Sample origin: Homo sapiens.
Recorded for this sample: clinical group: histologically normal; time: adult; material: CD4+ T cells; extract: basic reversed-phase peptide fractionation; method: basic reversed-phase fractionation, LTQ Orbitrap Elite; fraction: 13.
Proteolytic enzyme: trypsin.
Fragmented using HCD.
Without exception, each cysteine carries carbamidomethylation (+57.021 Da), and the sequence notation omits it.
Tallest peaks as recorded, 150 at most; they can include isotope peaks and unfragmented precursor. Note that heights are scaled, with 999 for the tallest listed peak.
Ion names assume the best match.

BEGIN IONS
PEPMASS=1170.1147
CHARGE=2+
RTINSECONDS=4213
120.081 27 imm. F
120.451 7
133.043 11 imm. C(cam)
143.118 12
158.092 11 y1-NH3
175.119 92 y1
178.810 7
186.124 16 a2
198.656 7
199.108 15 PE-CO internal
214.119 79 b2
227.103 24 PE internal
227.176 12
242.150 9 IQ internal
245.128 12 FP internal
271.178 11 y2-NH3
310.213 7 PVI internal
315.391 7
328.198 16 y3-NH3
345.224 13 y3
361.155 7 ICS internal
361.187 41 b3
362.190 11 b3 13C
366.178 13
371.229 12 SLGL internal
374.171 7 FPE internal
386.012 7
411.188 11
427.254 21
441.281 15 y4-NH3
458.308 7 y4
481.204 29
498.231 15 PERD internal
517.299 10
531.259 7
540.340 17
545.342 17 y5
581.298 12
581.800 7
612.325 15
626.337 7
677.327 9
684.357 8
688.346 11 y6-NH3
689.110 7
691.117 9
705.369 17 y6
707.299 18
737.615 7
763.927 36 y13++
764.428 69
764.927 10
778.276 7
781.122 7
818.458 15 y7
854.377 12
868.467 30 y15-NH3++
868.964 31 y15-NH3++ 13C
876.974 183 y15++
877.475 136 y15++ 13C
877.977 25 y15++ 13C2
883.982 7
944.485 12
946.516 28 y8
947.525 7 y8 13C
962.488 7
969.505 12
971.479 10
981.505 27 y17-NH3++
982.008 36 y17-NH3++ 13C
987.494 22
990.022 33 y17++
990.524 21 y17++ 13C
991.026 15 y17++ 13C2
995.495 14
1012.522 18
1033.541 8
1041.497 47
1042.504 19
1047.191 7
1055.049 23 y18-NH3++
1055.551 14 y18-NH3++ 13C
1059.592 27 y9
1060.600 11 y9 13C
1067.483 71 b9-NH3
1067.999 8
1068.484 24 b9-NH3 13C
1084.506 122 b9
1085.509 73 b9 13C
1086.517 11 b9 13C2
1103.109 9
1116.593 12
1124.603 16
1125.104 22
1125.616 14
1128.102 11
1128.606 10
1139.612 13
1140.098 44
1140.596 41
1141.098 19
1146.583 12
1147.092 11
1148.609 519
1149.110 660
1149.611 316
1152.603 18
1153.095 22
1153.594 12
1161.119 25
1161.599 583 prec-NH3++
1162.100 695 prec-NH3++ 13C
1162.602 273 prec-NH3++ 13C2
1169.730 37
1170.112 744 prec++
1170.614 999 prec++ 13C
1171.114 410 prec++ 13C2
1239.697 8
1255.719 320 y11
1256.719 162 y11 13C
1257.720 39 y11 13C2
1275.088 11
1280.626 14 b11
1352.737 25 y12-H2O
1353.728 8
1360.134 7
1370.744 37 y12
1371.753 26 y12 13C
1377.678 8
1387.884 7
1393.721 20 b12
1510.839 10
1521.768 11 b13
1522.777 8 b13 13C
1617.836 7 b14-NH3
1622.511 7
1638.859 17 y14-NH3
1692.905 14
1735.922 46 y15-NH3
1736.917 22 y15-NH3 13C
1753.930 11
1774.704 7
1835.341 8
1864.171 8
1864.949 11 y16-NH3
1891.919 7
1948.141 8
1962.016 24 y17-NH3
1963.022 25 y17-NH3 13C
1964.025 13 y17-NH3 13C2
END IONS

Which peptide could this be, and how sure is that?
(+43.01)-GIFPEPERDPVIQICSLGLR
Confidence: secure, 99%

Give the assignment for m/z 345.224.
The ion at m/z 345.224 is y3, corresponding to the last 3 residues (GLR), charge 1+.